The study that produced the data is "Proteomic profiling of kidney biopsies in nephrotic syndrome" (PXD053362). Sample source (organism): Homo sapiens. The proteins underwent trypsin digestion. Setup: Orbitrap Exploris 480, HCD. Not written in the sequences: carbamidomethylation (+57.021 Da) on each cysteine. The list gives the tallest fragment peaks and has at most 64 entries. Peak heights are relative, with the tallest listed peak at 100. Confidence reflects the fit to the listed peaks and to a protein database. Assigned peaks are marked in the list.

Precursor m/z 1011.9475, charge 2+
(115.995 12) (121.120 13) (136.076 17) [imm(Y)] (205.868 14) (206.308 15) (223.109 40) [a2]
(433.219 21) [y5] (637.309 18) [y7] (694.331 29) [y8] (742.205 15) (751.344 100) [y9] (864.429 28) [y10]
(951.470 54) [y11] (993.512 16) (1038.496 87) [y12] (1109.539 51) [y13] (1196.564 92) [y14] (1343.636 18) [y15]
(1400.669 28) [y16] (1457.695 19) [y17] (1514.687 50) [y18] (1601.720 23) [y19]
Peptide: SYGGGSGGGFSASSLGGGFGGGSR
Probability correct: 0.99
Molecular formula: C84H123N27O32
Calculated mass: 2021.8827 Da
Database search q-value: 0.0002
Organism: Homo sapiens
Peptide ends: one end was not made by the enzyme
Stretches of unproven order: S1-G5, G18-F19, G20-R24